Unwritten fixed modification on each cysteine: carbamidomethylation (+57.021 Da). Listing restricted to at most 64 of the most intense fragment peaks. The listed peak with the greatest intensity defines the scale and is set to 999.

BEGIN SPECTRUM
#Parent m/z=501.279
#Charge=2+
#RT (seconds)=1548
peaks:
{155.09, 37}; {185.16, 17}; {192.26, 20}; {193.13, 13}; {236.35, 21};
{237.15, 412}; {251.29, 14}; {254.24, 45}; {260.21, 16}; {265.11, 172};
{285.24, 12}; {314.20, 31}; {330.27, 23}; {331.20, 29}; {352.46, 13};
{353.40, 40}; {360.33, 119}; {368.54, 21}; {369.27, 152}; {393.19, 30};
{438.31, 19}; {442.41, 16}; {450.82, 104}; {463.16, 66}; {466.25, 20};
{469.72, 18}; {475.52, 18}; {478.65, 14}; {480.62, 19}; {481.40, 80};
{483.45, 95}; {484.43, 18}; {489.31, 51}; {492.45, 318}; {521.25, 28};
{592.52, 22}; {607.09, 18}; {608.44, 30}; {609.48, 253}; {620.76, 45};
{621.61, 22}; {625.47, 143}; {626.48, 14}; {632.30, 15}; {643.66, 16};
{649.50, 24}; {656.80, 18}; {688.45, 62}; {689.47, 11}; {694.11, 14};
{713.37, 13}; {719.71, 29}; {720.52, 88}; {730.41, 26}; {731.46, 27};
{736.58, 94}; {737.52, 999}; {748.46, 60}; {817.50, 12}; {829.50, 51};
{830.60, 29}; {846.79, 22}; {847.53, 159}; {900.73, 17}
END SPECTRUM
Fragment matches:
155.09,y1 +K(+8)
254.24,y2 +V
353.40,y3 +V
481.40,y4 +Q
609.48,y5 +Q
737.52,y6 +Q
369.27,y6 2+
450.82,y7 2+ +Y
265.11,b2 +TY
393.19,b3 +Q
521.25,b4 +Q
649.50,b5 +Q
748.46,b6 +V
847.53,b7 +V
236.35,y2-H2O
592.52,y5-NH3
720.52,y6-NH3
730.41,b6-H2O
731.46,b6-NH3
829.50,b7-H2O
237.15,a2
492.45,precursor-H2O 2+
Plausible peptides:
#1 TYQQQVVK(+8), probability 99%
Formula: C38[13C]6H72N10[15N]2O14 | Calculated mass: 1000.5433 Da | Bonds covered: 7 of 7 | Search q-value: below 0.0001 | Protein's organism: Staphylococcus aureus | Precursor neutral mass: 1000.543 Da | Residues the ladder does not order: none

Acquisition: Sample origin: Staphylococcus aureus subsp. aureus str. Newman. The protease used was trypsin. Fragmented by CID. Fragment masses are of low resolution, good to about 0.5 m/z.